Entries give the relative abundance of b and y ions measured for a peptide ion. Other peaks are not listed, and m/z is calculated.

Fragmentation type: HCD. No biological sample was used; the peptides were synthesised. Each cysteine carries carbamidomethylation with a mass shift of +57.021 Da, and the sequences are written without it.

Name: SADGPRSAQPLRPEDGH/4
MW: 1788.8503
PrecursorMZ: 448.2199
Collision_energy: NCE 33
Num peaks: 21
156.077 49 y1+
159.076 28 b2+
213.098 28 y2+
274.103 3 b3+
277.614 1 y5++
307.491 2 y8+++
328.125 4 y3+
412.206 2 y7++
460.733 18 y8++
487.252 7 y13+++
506.259 100 y14+++
544.601 65 y15+++
545.601 4 b16+++
554.221 9 y5+
568.280 28 y16+++
584.279 4 b6+
667.352 3 b13++
681.847 23 y12++
742.348 2 b8+
823.406 2 y7+
920.458 7 y8+

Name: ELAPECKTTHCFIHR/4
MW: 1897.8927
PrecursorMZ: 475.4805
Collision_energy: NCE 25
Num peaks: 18
175.119 2 y1+
243.134 1 b2+
312.178 2 y2+
366.684 2 y5++
425.262 2 y3+
435.214 2 y6++
453.885 3 y10+++
496.899 4 y11+++
529.250 100 y12+++
529.915 44 b13+++
536.261 2 y8++
552.929 37 y13+++
572.330 3 y4+
600.309 1 y9++
680.324 6 y10++
732.361 3 y5+
744.845 5 y11++
793.372 1 y12++

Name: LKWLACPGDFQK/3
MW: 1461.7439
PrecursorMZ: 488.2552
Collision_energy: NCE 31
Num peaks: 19
147.113 7 y1+
242.186 7 b2+
275.171 5 y2+
306.697 1 b5++
346.174 46 y6++
386.712 2 b6++
422.240 11 y3+
426.189 7 y7++
428.266 7 b3+
537.267 7 y4+
541.350 7 b4+
594.288 21 y5+
612.387 14 b5+
675.337 3 y11++
691.341 100 y6+
772.417 5 b6+
851.372 4 y7+
922.409 3 y8+
1035.493 1 y9+

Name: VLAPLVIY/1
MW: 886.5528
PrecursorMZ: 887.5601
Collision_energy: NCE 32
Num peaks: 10
213.160 69 b2+
284.197 27 b3+
295.165 15 y2+
381.250 86 b4+
394.234 7 y3+
494.334 100 b5+
593.402 69 b6+
604.370 50 y5+
675.408 9 y6+
706.486 9 b7+

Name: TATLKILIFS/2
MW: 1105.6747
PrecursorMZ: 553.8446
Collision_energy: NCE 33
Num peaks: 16
106.050 28 y1+
173.092 43 b2+
253.118 100 y2+
274.140 14 b3+
366.202 2 y3+
371.247 5 b7++
387.224 11 b4+
427.789 1 b8++
515.319 10 b5+
628.403 32 b6+
720.465 9 y6+
741.487 79 b7+
833.549 5 y7+
854.571 77 b8+
934.597 17 y8+
1001.639 6 b9+

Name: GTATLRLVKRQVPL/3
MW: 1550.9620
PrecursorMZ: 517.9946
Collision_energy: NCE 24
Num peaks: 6
159.076 18 b2+
229.155 45 y2+
611.411 9 y10++
661.935 36 y11++
662.415 91 b12++
697.454 100 y12++

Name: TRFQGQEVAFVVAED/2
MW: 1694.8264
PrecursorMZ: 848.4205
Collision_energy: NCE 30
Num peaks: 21
134.045 8 y1+
258.156 3 b2+
263.087 34 y2+
334.124 37 y3+
424.206 14 b7++
433.193 18 y4+
473.741 31 b8++
509.259 100 b9++
532.261 8 y5+
582.793 86 b10++
632.328 39 b11++
679.330 4 y6+
681.862 9 b12++
718.363 13 b6+
847.406 34 b7+
946.474 29 b8+
1017.511 86 b9+
1164.580 94 b10+
1263.648 74 b11+
1362.716 39 b12+
1433.754 13 b13+

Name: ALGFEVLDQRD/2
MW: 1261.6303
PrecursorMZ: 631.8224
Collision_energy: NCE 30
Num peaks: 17
134.045 2 y1+
185.128 50 b2+
242.150 40 b3+
290.146 9 y2+
389.218 5 b4+
418.204 65 y3+
437.717 2 y7++
511.251 2 y8++
518.261 8 b5+
533.231 44 y4+
596.304 2 y10++
617.329 8 b6+
646.315 78 y5+
745.384 77 y6+
874.427 83 y7+
1021.495 15 y8+
1078.516 100 y9+

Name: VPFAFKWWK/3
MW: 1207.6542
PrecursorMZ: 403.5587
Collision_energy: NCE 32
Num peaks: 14
147.113 41 y1+
197.128 9 b2+
260.139 3 y3++
324.187 5 y4++
333.192 65 y2+
397.721 19 y5++
433.240 30 y6++
506.774 50 y7++
519.271 100 y3+
555.300 34 y8++
647.366 34 y4+
794.435 59 y5+
865.472 92 y6+
1012.540 52 y7+

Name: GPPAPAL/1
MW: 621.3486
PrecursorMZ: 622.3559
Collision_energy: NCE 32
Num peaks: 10
132.102 3 y1+
155.081 35 b2+
203.139 5 y2+
252.134 61 b3+
300.192 100 y3+
323.171 56 b4+
420.224 7 b5+
468.282 8 y5+
491.261 10 b6+
565.334 11 y6+

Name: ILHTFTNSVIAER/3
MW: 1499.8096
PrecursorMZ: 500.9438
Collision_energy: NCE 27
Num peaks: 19
175.119 7 y1+
227.175 1 b2+
244.645 8 y4++
304.162 4 y2+
364.234 4 b3+
375.199 37 y3+
414.224 2 b7++
457.740 6 b8++
465.282 3 b4+
488.283 100 y4+
587.351 13 y5+
612.350 2 b5+
674.383 9 y6+
694.370 1 y12++
713.398 4 b6+
788.426 2 y7+
827.441 5 b7+
914.473 18 b8+
1013.541 3 b9+

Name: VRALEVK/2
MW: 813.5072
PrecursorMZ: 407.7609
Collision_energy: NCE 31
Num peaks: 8
147.113 33 y1+
246.181 14 y2+
256.177 3 b2+
327.214 2 b3+
440.298 13 b4+
559.345 1 y5+
569.341 100 b5+
668.409 18 b6+

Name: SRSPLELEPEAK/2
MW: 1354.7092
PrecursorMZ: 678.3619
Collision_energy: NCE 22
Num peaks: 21
147.113 16 y1+
218.150 75 y2+
244.140 9 b2+
331.172 7 b3+
392.222 2 b7++
444.245 100 y4+
456.743 2 b8++
541.309 3 b5+
556.795 3 y10++
569.791 4 b10++
573.288 10 y5+
605.309 8 b11++
670.352 26 b6+
686.372 18 y6+
783.436 15 b7+
815.415 2 y7+
912.479 91 b8+
1025.551 4 y9+
1112.583 8 y10+
1138.574 49 b10+
1209.611 18 b11+

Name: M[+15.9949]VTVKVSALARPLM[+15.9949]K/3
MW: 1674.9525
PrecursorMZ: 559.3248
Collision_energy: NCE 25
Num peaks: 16
147.113 17 y1+
247.111 23 b2+
348.159 7 b3+
447.227 3 b4+
501.792 7 y9++
504.285 7 y4+
551.326 20 y10++
586.845 7 b11++
615.374 37 y11++
664.908 23 y12++
691.913 10 b13++
715.432 100 y13++
731.423 13 y6+
764.966 7 y14++
765.431 30 b14++
1002.576 3 y9+